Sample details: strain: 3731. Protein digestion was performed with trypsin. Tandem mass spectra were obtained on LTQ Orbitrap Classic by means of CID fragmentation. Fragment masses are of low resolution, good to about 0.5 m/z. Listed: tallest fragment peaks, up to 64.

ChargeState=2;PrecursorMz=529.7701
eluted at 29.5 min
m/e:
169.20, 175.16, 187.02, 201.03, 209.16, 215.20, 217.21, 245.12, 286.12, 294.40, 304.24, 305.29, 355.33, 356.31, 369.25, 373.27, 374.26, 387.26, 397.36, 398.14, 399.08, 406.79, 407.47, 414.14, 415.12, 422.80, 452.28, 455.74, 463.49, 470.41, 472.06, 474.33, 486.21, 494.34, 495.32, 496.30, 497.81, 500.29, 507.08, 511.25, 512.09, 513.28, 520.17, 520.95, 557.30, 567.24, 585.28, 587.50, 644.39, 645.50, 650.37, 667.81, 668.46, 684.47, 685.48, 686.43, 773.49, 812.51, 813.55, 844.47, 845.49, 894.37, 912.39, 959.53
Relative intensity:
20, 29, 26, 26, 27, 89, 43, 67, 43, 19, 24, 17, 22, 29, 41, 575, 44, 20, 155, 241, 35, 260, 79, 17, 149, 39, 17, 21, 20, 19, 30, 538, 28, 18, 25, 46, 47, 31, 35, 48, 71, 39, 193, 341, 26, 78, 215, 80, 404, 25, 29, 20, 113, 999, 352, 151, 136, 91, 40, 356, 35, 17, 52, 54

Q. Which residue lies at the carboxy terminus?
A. K, that is, lysine.

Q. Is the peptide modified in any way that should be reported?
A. No modification to report.

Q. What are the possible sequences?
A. VDAEGLTPEK, probability 99%

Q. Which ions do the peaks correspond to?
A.
215.20,b2+
286.12,b3+
355.33,y3-H2O+
356.31,y3-NH3+
373.27,y3+
374.26,y3+ M+1
397.36,b4-H2O+
415.12,b4+
422.80,y8++
474.33,y4+
520.95,precursor-H2O++
557.30,a6+
567.24,b6-H2O+
585.28,b6+
587.50,y5+
644.39,y6+
645.50,y6+ M+1
668.46,b7-H2O+
686.43,b7+
773.49,y7+
844.47,y8+
845.49,y8+ M+1
912.39,b9+
959.53,y9+

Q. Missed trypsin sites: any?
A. None.

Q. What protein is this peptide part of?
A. LemA family protein (DW780_17645, A0A0P0FT99), residues 84 to 93 (shared; other genes: 2).

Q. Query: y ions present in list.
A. y3, y4, y5, y6, y7, y8 and y9.

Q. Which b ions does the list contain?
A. b2, b3, b4, b6, b7 and b9.